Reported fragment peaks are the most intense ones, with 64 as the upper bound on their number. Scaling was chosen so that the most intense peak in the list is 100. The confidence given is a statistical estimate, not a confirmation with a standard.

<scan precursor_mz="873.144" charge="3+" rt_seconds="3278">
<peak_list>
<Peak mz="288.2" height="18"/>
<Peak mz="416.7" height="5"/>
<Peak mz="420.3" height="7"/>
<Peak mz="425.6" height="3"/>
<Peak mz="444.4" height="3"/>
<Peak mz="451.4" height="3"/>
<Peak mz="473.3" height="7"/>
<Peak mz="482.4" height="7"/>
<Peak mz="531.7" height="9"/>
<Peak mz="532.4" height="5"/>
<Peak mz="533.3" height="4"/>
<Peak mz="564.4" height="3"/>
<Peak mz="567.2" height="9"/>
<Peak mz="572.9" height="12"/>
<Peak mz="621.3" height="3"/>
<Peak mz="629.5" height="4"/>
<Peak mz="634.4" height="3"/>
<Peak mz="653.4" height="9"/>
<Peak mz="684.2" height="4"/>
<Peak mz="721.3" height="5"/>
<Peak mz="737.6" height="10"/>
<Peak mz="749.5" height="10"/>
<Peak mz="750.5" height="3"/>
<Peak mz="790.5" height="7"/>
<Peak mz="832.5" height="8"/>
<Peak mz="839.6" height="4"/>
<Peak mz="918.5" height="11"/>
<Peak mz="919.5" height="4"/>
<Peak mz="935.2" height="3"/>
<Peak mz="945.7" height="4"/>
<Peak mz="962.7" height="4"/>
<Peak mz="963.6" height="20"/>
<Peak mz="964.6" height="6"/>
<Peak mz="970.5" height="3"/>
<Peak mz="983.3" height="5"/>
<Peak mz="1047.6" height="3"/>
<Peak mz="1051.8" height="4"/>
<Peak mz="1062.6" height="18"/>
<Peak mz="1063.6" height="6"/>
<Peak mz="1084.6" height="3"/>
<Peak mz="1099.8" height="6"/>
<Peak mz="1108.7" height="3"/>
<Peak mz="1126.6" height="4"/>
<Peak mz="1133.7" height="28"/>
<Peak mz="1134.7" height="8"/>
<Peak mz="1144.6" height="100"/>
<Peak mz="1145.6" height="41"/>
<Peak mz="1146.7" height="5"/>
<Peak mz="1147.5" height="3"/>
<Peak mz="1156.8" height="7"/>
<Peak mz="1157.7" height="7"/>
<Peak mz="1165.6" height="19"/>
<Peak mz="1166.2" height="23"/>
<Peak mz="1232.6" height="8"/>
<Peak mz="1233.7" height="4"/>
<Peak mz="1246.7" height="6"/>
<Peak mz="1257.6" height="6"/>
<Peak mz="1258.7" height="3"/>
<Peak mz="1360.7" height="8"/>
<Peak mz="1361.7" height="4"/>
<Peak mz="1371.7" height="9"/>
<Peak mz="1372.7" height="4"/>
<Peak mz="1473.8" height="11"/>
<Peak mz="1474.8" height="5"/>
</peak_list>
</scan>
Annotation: y2 = 288.2 | b1 = 420.3 | y10²⁺ = 572.9 | y11²⁺ = 629.5 | b3 = 634.4 | y5 = 653.4 | b11²⁺ = 737.6 | b4 = 749.5 | b4 iso1 = 750.5 | y6 = 790.5 | b5-H2O = 832.5 | y8 = 918.5 | y8 iso1 = 919.5 | y17²⁺ = 935.2 | b6 = 963.6 | b6 iso1 = 964.6 | y9 = 1047.6 | b17²⁺ = 1051.8 | b7 = 1062.6 | b7 iso1 = 1063.6 | y10-H2O = 1126.6 | b8 = 1133.7 | b8 iso1 = 1134.7 | y10 = 1144.6 | y10 iso1 = 1145.6 | b19²⁺ = 1165.6 | b9 = 1246.7 | y11 = 1257.6 | y11 iso1 = 1258.7 | b10 = 1360.7 | b10 iso1 = 1361.7 | y12 = 1371.7 | y12 iso1 = 1372.7 | b11 = 1473.8 | b11 iso1 = 1474.8
Assignment: [iTRAQ8plex]-DITDTLVAINIPEGAHHLDLR, 99%
Share of listed intensity explained: 73%
Backbone bonds with an ion: 15 of 20
Protein: Lysosomal Pro-X carboxypeptidase (Prcp, D4AA31)
Location: 437-457
Neutral mass: 2616.410 Da
Order not shown by the fragments: I2-T3, T5-L6, G14-A15, L18-D19, L20-R21

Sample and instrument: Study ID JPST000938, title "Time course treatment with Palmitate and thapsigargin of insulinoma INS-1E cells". The biological source of the sample is Rattus rattus. Digestion was done with trypsin. The measurements used LTQ Orbitrap Velos as the mass spectrometer and CID for fragmentation. Expect fragment mass errors of up to 0.5 m/z.